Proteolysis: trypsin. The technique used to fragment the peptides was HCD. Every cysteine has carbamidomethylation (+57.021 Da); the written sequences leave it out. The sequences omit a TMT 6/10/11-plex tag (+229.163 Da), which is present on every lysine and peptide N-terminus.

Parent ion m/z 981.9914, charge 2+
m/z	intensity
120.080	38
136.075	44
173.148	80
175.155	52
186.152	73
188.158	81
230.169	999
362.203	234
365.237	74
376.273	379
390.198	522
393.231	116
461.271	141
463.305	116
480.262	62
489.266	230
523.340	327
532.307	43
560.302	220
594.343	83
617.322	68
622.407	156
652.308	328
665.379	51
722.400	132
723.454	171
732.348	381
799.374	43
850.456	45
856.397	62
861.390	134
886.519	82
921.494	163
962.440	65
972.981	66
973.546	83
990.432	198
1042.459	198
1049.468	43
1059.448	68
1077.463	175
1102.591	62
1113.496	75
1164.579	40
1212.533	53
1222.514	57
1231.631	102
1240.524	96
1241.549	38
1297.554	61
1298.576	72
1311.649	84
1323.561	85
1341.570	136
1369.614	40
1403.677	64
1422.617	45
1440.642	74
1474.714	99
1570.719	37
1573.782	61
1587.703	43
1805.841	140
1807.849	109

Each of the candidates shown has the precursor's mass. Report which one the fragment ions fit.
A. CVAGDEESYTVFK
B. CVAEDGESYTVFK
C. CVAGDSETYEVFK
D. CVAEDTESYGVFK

A; CVAGDEESYTVFK.

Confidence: high
Marked peaks:
whole tag: 230.17
b_1: 390.20
b_5: 732.35
y_1: 376.27
y_2: 523.34
a_1: 362.20
b_2: 489.27
b_3: 560.30
b_7: 990.43
b_8: 1077.46
y_4: 723.45
y_3: 622.41
a_2: 461.27
b_10: 1341.57
b_6: 861.39
y_8: 1231.63
y_11: 1474.71
b_9: 1240.52
b_10-18: 1323.56
y_6: 973.55
y_5: 886.52
b_11: 1440.64
b_4: 617.32
b_8-18: 1059.45
prec-18^2: 972.98
a_7: 962.44
y_10: 1403.68
y_7: 1102.59
y_12: 1573.78
b_9-18: 1222.51
a_9: 1212.53
b_11-18: 1422.62
imm(Y): 136.08
a_3: 532.31
a_8: 1049.47
b_12: 1587.70
imm(F): 120.08